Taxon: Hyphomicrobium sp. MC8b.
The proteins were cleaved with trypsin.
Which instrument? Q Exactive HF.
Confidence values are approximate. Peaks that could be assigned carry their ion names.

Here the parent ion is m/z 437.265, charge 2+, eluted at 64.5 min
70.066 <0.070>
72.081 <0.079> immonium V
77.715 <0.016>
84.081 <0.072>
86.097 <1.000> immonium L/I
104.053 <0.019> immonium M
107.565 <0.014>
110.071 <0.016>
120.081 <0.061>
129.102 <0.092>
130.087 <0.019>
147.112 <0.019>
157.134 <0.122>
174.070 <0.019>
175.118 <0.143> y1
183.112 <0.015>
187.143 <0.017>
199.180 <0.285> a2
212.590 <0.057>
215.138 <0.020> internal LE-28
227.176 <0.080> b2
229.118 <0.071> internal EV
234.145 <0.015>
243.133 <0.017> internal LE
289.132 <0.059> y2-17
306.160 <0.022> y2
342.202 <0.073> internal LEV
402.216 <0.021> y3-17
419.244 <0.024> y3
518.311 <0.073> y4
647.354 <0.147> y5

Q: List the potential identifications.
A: {"LLEVLMR": 0.98}

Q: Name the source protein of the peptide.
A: Two-component system, OmpR family, response regulator (SAMN04488557_3191, A0A1I7NS46, Hyphomicrobium facile), residues 158 to 164 (not unique: other genes encoding it, 1).

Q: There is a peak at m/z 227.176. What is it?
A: Peak m/z 227.176 -> b2: the first 2 residues (LL), charge 1+.